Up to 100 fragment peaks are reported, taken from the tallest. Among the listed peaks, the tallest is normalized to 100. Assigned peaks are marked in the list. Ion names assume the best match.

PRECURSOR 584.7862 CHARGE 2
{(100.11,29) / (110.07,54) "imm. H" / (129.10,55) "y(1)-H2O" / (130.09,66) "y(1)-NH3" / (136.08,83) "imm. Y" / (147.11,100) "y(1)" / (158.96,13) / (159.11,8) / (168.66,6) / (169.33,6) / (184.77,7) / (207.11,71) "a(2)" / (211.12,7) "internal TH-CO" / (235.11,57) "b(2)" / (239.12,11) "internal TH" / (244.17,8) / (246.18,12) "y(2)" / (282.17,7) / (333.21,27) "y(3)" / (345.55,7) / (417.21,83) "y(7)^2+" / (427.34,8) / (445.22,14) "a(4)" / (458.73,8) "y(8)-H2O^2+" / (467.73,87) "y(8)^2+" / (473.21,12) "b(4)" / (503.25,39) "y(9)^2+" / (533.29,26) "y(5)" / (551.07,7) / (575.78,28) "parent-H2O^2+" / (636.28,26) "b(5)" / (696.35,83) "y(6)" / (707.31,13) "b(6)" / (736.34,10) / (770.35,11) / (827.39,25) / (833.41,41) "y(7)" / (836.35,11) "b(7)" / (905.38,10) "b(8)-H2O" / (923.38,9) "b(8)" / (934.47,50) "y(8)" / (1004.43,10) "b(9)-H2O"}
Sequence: YATHYAESVK
Posterior probability: 99%
PTMs: none
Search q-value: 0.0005
Measured neutral mass: 1167.558 Da
Residues whose order the peaks leave open: none

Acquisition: Sampled organism(s): Mus musculus. Recorded for this sample: material: brain. The enzyme used for digestion was trypsin. Source instrument: Q Exactive.